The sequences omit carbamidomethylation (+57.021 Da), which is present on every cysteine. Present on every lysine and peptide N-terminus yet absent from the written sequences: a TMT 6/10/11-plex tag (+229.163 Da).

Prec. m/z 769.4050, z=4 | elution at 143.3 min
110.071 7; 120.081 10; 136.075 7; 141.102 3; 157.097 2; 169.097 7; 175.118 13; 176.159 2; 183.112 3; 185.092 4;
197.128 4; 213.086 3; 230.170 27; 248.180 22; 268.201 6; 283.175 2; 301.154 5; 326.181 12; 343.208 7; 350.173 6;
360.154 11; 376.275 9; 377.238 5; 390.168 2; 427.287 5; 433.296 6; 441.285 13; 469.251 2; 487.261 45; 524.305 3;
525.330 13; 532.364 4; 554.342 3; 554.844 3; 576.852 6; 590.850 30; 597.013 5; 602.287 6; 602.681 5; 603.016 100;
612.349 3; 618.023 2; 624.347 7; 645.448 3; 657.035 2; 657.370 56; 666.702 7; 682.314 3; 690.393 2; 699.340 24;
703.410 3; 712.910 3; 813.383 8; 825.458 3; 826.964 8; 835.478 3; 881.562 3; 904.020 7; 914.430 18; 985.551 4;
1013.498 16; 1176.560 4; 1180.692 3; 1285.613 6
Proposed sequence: FFKPAMPFDLM[Oxidation]VYVTNPDGSPAR
Estimated probability: 99%
Next best: none
Modified residues: oxidation on M11
Precursor mass error: +3.2 ppm
Explained intensity: 51%
Bond coverage: 16 of 22
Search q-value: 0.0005
Organism: Bos taurus
Peak identities: 120.081 -> immonium F, 136.075 -> immonium Y, 141.102 -> PA-CO internal, 157.097 -> SP-CO internal, 169.097 -> PA internal, 175.118 -> y1, 185.092 -> SP internal, 213.086 -> PD internal, 230.170 -> cleaved tag, 326.181 -> y3-NH3, 343.208 -> y3, 350.173 -> y7(2+), 360.154 -> PFD internal, 377.238 -> b1, 441.285 -> b3(2+), 469.251 -> y5-H2O, 487.261 -> y5, 524.305 -> b2, 525.330 -> b5(2+), 590.850 -> b6(2+), 602.287 -> y6, 682.314 -> y7-NH3, 699.340 -> y7, 712.910 -> b8(2+), 813.383 -> y8, 826.964 -> b10(2+), 881.562 -> b3, 914.430 -> y9, 1013.498 -> y10, 1176.560 -> y11, 1180.692 -> b6

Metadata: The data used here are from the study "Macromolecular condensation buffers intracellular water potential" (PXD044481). The sample analysed here came from Mus musculus. Recorded for this sample: material: primary lung fibroblasts; tmt channels: control, hypoosmotic, hyperosmotic, low temperature, high temperature (duplicates) mixed in one run. Enzyme used for proteolysis: trypsin. Instrument: Q Exactive (fragmentation by HCD).